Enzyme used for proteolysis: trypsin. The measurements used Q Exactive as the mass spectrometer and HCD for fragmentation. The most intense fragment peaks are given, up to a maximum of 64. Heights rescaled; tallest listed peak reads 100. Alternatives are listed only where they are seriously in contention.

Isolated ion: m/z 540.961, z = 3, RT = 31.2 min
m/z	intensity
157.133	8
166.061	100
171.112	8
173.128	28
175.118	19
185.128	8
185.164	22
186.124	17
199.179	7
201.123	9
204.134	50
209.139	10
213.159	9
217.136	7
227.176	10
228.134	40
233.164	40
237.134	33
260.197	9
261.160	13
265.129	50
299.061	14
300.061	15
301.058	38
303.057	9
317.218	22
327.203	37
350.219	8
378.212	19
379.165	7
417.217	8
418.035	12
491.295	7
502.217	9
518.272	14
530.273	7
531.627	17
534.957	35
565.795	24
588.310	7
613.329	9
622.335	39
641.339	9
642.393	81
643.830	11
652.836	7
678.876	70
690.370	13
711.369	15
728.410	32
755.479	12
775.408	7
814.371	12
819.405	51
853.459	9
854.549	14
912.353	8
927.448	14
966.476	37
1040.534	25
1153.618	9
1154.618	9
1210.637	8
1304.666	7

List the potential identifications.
{"(+27.99)-HVLLAVRNDEELGK": "90%"}

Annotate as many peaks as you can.
157.133 → int. LA-CO
166.061 → b1
171.112 → int. AV
185.128 → int. LA
185.164 → int. VL-CO
186.124 → y2-H2O
199.179 → int. LL-CO
204.134 → y2
213.159 → int. VL
227.176 → int. LL
237.134 → a2
265.129 → b2
317.218 → y3
350.219 → a3
378.212 → b3
491.295 → b4
530.273 → y9^2+
534.957 → p-H2O^3+
565.795 → y10^2+
588.310 → b10^2+
613.329 → y11-H2O^2+
622.335 → y11^2+
643.830 → b11-H2O^2+
652.836 → b11^2+
678.876 → y12^2+
728.410 → y13^2+
1304.666 → b11

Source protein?
Histone H2A (LOC104247388, A0A1U7YID1, Nicotiana sylvestris), residues 91 to 104; it is shared, with other genes numbering 8.

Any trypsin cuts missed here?
1, C-terminal to R7.